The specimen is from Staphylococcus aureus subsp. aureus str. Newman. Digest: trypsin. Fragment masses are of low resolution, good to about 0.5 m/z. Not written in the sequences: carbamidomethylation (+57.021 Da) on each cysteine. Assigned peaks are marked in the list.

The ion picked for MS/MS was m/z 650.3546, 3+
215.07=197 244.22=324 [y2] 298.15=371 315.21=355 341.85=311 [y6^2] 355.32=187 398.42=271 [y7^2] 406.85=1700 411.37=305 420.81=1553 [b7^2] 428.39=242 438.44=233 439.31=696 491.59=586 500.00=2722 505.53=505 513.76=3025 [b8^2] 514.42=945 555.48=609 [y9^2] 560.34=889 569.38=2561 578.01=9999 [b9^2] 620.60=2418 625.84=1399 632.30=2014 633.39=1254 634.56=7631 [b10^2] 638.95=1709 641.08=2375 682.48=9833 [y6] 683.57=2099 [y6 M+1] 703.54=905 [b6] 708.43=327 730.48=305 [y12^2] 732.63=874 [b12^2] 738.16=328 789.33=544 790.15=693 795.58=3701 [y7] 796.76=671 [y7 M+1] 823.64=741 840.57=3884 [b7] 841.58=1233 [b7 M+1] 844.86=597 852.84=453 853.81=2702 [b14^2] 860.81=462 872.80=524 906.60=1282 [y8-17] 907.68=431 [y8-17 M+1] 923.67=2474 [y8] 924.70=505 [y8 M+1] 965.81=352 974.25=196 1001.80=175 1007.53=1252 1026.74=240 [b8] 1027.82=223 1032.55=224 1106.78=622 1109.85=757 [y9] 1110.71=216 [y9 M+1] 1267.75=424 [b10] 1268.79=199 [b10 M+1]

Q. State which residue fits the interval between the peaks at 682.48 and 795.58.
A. A residue mass of 113.08, that of leucine or isoleucine (L/I), matches the observed gap of 113.10.

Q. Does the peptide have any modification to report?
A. No, nothing to report.

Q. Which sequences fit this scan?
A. YRLGVNHWQIPVNQPK, 99%

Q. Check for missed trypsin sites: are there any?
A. 1 missed: after R2.